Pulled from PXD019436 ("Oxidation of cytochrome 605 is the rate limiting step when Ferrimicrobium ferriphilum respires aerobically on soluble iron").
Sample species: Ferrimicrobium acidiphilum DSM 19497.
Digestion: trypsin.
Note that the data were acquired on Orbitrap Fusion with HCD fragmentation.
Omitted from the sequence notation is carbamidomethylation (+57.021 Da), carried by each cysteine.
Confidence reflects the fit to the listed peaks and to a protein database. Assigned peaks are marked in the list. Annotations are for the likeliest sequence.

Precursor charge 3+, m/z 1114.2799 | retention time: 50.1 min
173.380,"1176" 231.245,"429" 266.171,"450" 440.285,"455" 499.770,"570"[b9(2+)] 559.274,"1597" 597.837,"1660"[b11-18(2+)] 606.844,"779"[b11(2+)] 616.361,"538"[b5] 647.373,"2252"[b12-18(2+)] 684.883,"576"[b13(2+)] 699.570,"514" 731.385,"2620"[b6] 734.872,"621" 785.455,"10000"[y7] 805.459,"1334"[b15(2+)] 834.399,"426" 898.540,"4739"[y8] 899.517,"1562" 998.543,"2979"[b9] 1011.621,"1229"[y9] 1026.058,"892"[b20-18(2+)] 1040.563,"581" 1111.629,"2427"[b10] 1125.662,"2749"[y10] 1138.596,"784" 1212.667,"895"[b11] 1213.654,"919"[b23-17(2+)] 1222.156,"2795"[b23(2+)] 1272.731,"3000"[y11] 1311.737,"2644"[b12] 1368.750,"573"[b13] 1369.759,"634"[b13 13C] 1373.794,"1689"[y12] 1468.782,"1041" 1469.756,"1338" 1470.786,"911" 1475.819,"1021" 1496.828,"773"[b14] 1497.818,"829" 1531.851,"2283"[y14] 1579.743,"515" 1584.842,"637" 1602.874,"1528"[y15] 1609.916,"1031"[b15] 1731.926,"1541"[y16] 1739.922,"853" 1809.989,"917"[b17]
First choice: RVNVFDPAVLTVGQIEAGTTFNIIPELATVR
Match confidence: high, 99%
Modifications: none; Formula: C151H246N40O45; Intensity explained: 78%; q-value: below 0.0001; Source protein: Putative hydrolase YxeP (yxeP, A0A0D8FXT0); Protein's organism: Ferrimicrobium acidiphilum; Stretches of unproven order: R1-F5, P7-V9, G18-T19, P25-R31